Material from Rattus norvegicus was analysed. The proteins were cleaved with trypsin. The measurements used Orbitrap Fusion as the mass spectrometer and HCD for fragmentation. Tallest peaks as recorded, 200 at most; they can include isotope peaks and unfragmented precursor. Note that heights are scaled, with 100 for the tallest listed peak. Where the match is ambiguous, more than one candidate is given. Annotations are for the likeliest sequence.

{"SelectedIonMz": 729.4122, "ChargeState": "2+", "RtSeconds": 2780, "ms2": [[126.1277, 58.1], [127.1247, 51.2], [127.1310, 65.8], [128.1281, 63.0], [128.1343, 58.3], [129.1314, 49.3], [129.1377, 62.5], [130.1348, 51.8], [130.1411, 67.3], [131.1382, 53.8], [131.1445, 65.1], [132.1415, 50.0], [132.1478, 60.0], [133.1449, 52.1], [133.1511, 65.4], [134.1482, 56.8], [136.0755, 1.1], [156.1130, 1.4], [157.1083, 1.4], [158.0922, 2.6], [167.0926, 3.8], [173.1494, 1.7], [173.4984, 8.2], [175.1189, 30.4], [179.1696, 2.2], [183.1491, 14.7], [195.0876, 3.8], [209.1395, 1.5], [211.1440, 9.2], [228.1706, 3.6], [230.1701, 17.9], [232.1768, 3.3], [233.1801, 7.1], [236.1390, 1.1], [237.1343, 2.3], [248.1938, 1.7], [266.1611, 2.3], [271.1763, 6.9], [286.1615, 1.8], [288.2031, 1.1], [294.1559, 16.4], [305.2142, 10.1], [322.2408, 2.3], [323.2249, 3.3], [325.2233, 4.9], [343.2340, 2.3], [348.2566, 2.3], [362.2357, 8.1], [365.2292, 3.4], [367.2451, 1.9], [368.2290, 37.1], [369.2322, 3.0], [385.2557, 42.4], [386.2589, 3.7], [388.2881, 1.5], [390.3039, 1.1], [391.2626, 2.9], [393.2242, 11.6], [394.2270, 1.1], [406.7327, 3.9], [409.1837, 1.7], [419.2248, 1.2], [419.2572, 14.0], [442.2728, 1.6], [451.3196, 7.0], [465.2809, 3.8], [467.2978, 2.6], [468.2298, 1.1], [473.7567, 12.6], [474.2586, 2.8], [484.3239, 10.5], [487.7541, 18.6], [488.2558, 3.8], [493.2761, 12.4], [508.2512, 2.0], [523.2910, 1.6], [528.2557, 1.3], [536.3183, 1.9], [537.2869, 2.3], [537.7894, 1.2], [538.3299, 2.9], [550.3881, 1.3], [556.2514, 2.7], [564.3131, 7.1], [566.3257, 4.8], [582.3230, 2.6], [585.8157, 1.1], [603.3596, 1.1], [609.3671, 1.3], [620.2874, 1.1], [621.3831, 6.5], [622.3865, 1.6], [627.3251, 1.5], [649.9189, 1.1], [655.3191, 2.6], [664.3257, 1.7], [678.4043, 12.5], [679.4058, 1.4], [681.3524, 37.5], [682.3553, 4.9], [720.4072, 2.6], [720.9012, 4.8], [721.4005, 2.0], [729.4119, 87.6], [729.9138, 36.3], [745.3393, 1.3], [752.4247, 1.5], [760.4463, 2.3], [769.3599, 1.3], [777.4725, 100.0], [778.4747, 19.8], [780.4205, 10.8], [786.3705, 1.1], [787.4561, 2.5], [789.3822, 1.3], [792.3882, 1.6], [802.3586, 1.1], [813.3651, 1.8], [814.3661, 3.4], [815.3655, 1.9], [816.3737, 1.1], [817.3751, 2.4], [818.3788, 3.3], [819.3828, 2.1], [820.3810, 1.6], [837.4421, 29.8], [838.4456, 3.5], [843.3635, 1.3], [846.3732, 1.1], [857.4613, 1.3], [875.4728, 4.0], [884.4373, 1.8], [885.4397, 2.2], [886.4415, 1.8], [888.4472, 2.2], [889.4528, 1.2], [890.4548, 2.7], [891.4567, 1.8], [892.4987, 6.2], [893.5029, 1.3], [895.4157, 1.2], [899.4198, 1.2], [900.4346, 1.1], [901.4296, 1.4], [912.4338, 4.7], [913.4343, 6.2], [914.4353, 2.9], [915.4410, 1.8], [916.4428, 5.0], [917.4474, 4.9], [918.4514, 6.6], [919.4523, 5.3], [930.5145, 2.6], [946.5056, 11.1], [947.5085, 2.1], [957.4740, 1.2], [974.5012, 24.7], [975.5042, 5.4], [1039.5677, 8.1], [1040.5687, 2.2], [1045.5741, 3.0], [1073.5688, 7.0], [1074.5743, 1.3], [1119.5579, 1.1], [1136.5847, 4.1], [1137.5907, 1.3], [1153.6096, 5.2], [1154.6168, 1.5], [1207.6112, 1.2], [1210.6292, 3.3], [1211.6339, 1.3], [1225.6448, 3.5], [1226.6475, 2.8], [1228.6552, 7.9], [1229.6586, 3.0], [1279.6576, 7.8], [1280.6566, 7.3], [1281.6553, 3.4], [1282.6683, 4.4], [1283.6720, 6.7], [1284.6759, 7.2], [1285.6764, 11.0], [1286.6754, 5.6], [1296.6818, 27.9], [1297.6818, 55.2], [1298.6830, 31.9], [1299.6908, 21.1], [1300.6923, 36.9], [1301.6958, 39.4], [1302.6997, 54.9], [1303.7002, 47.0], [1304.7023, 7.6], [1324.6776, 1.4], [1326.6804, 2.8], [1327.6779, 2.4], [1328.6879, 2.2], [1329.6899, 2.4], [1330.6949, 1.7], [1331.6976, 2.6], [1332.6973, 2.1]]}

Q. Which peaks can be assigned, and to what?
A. [(777.4725, "y7+"), (729.4119, "precursor++"), (130.1411, "tag reporter"), (127.1310, "tag reporter"), (133.1511, "tag reporter"), (131.1445, "tag reporter"), (128.1281, "tag reporter"), (129.1377, "tag reporter"), (132.1478, "tag reporter"), (128.1343, "tag reporter"), (126.1277, "tag reporter"), (134.1482, "tag reporter"), (131.1382, "tag reporter"), (133.1449, "tag reporter"), (130.1348, "tag reporter"), (127.1247, "tag reporter"), (132.1415, "tag reporter"), (129.1314, "tag reporter"), (385.2557, "y3+"), (681.3524, "b3+"), (368.2290, "y3-NH3+"), (729.9138, "precursor++ 13C"), (175.1189, "y1+"), (837.4421, "b5+"), (974.5012, "b6+"), (778.4747, "y7+ 13C"), (487.7541, "b6++"), (294.1559, "int. VGH"), (183.1491, "int. PI-CO"), (419.2572, "b1+"), (678.4043, "y6+"), (393.2242, "int. VGHV"), (946.5056, "a6+"), (780.4205, "b4+"), (484.3239, "y4+"), (305.2142, "intact tag"), (211.1440, "int. PI"), (1039.5677, "y9+"), (1073.5688, "b7+"), (271.1763, "y2-NH3+"), (621.3831, "y5+"), (892.4987, "y8+"), (975.5042, "b6+ 13C"), (682.3553, "b3+ 13C"), (566.3257, "b2+"), (720.9012, "precursor-NH3++"), (875.4728, "y8-NH3+"), (488.2558, "b6++ 13C"), (167.0926, "int. GH-CO"), (195.0876, "int. GH"), (386.2589, "y3+ 13C"), (838.4456, "b5+ 13C"), (369.2322, "y3-NH3+ 13C"), (1045.5741, "a7+"), (538.3299, "a2+"), (391.2626, "a1+"), (720.4072, "precursor-H2O++"), (158.0922, "y1-NH3+"), (467.2978, "y4-NH3+"), (237.1343, "int. HV"), (537.2869, "b7++"), (760.4463, "y7-NH3+"), (1040.5687, "y9+ 13C"), (947.5085, "a6+ 13C"), (721.4005, "precursor-NH3++ 13C"), (367.2451, "y3-H2O+"), (664.3257, "b3-NH3+"), (409.1837, "int. DVGH"), (622.3865, "y5+ 13C"), (209.1395, "int. HV-CO"), (752.4247, "a4+"), (679.4058, "y6+ 13C"), (157.1083, "y1-H2O+"), (893.5029, "y8+ 13C"), (1074.5743, "b7+ 13C"), (537.7894, "b7++ 13C"), (957.4740, "b6-NH3+"), (288.2031, "y2+"), (394.2270, "int. VGHV 13C"), (585.8157, "b8++")]

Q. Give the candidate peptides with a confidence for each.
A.
- (+304.21)-NFDVGHVPIR (confidence 0.99)

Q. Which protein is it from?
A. Methionine aminopeptidase 2 (Metap2, P38062), residues 386 to 395.

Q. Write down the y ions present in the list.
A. y1, y2, y3, y4, y5, y6, y7, y8 and y9.

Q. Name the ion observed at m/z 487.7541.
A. m/z 487.7541 = b6++; the first 6 residues (NFDVGH), charge 2+.